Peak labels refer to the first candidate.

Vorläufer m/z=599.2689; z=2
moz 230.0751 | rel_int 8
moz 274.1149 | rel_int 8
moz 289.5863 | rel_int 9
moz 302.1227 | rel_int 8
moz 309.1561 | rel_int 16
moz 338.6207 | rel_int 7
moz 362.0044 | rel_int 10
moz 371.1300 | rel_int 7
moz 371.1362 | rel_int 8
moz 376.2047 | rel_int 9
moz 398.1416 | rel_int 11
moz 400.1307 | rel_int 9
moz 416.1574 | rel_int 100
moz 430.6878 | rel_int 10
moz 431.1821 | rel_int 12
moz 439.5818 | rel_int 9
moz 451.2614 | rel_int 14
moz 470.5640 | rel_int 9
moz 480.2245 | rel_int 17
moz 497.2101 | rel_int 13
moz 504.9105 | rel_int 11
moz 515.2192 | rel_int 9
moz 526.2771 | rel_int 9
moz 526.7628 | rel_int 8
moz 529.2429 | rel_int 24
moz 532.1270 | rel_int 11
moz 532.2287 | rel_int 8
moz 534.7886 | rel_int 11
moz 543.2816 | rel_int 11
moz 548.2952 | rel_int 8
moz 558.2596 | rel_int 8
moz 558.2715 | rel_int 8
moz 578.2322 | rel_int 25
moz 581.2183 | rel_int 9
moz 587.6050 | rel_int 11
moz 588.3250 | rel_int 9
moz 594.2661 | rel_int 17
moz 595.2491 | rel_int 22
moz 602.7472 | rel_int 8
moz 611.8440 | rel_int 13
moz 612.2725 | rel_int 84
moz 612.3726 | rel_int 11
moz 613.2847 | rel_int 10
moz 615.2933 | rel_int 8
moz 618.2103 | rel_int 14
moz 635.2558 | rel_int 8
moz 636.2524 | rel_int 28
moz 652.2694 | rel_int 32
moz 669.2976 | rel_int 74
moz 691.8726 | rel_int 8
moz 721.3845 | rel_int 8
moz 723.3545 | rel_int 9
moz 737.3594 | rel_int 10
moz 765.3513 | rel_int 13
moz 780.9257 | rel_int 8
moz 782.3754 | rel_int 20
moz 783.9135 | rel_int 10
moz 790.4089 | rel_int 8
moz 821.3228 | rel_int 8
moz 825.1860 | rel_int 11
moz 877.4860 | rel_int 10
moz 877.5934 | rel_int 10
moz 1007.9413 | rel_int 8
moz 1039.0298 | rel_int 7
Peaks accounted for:
515.22,y5
612.27,y6
669.30,y7
782.38,y8
230.08,b2
416.16,b3
529.24,b4
595.25,y6-NH3
652.27,y7-NH3
765.35,y8-NH3
398.14,b3-H2O
309.16,PPN internal
What it could be: {"NDWIGPPNNNG": 0.99}
Modified residues: none; Precursor error: +1.8 ppm; Cleavages seen: 5 of 10; Order taken from the database: N1-D2, P7-G11

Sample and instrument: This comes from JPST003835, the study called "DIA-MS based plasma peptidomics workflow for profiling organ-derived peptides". The biological material was derived from Mus musculus. Sample conditions: material: plasma; extract: endogenous peptide extract. Sample preparation did not include digestion with a protease. Measured on timsTOF HT.